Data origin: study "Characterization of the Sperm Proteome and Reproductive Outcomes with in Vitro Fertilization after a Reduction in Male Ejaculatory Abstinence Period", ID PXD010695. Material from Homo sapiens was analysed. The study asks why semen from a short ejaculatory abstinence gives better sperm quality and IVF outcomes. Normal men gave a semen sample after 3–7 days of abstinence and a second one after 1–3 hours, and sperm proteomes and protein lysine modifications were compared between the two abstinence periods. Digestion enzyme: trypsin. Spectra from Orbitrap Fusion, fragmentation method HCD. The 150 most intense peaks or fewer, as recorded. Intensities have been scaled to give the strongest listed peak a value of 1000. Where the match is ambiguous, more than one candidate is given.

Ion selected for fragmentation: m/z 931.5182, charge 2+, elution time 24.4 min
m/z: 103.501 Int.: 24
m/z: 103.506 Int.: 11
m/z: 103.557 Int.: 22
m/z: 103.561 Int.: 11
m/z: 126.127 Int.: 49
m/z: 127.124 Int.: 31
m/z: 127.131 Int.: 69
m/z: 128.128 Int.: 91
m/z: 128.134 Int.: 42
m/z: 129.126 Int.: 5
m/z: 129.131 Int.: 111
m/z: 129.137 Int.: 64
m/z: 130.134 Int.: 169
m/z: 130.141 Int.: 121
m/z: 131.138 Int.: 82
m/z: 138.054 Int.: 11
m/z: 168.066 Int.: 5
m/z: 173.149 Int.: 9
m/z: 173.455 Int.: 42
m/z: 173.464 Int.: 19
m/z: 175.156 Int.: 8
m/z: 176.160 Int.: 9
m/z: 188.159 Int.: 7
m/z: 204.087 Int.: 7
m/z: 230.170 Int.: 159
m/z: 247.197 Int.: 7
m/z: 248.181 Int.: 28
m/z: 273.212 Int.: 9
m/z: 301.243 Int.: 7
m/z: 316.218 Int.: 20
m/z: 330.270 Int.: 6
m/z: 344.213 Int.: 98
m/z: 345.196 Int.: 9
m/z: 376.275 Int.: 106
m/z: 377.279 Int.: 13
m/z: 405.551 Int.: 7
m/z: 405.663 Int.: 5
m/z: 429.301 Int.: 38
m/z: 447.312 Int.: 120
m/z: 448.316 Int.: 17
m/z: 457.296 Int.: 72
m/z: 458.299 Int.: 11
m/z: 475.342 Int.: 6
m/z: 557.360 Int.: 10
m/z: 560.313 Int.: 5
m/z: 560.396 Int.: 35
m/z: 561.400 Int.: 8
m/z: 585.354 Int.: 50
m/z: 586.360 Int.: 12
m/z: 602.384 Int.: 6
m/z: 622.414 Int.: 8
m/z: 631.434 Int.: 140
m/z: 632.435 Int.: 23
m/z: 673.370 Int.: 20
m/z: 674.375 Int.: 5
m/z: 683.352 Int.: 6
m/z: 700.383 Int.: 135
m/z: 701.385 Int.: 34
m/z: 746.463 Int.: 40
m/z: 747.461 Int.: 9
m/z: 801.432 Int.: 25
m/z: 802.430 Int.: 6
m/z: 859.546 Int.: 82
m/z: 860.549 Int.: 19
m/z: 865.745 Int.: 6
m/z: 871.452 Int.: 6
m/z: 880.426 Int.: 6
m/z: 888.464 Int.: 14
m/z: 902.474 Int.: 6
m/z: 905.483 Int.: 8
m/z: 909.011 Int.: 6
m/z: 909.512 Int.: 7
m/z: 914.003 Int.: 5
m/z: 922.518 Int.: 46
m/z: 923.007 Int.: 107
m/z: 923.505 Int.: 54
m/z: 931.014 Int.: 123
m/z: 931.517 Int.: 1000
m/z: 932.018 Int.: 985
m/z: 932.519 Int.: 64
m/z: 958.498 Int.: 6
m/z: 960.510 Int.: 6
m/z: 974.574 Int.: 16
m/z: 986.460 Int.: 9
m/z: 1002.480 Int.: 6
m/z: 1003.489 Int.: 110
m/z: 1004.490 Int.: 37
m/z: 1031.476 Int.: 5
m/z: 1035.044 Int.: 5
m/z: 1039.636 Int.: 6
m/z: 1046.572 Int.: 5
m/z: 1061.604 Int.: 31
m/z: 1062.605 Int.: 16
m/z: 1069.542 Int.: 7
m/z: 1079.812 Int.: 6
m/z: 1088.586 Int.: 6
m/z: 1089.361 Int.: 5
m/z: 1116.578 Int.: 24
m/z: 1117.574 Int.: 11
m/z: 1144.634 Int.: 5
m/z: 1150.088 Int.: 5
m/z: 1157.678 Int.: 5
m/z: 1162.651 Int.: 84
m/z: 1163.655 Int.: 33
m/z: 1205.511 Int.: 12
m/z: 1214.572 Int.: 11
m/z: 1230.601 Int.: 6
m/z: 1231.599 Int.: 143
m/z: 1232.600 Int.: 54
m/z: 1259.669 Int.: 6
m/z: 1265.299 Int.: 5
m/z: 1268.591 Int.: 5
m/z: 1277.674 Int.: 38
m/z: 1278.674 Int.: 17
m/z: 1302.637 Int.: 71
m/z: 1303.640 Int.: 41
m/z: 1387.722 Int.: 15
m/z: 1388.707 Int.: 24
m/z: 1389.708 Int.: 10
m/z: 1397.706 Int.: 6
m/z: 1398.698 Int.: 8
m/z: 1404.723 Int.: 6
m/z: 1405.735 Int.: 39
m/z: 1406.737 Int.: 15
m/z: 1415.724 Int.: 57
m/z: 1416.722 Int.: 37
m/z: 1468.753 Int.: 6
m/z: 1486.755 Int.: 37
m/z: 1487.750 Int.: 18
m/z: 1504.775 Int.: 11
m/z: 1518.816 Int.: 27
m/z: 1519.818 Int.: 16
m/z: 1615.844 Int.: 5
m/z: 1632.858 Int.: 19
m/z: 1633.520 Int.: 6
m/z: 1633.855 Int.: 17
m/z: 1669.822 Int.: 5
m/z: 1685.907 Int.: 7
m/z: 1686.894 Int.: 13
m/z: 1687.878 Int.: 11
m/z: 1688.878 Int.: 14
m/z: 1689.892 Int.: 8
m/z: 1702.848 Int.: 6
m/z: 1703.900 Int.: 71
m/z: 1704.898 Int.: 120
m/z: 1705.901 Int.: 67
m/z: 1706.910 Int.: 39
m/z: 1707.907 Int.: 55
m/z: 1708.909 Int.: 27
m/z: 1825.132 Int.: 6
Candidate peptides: {"[TMT6plex]-NIQDTSDLDAIAK[TMT6plex]": 0.99}
Elemental formula: C74[13C]8H138N18[15N]2O28
Theoretical neutral mass: 1861.0199 Da
Error: +1.1 ppm
Cleavages seen: 12 of 12
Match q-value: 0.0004
Source protein: Constitutive coactivator of PPAR-gamma-like protein 1 (FAM120A, Q9NZB2)
Measured neutral mass: 1861.022 Da
Fragment annotation: 126.127 tag reporter; 127.124 tag reporter; 127.131 tag reporter; 128.128 tag reporter; 128.134 tag reporter; 129.126 tag reporter; 129.131 tag reporter; 129.137 tag reporter; 130.134 tag reporter; 130.141 tag reporter; 131.138 tag reporter; 230.170 intact tag; 316.218 a1; 344.213 b1; 376.275 y1; 377.279 y1 iso1; 429.301 a2; 447.312 y2; 448.316 y2 iso1; 457.296 b2; 458.299 b2 iso1; 557.360 a3; 560.396 y3; 561.400 y3 iso1; 585.354 b3; 586.360 b3 iso1; 631.434 y4; 632.435 y4 iso1; 683.352 b4-NH3; 700.383 b4; 701.385 b4 iso1; 746.463 y5; 747.461 y5 iso1; 801.432 b5; 802.430 b5 iso1; 859.546 y6; 860.549 y6 iso1; 888.464 b6; 922.518 prec-H2O^2; 923.007 prec-NH3^2; 923.505 prec-NH3^2 iso1; 931.517 prec^2; 932.018 prec^2 iso1; 932.519 prec^2 iso2; 974.574 y7; 986.460 b7-NH3; 1003.489 b7; 1004.490 b7 iso1; 1061.604 y8; 1062.605 y8 iso1; 1116.578 b8; 1117.574 b8 iso1; 1144.634 y9-H2O; 1162.651 y9; 1163.655 y9 iso1; 1214.572 b9-NH3; 1231.599 b9; 1232.600 b9 iso1; 1259.669 y10-H2O; 1277.674 y10; 1278.674 y10 iso1; 1302.637 b10; 1303.640 b10 iso1; 1387.722 y11-H2O; 1388.707 y11-NH3; 1389.708 y11-NH3 iso1; 1397.706 b11-H2O; 1398.698 b11-NH3; 1405.735 y11; 1406.737 y11 iso1; 1415.724 b11; 1416.722 b11 iso1; 1468.753 b12-H2O; 1486.755 b12; 1487.750 b12 iso1; 1518.816 y12; 1519.818 y12 iso1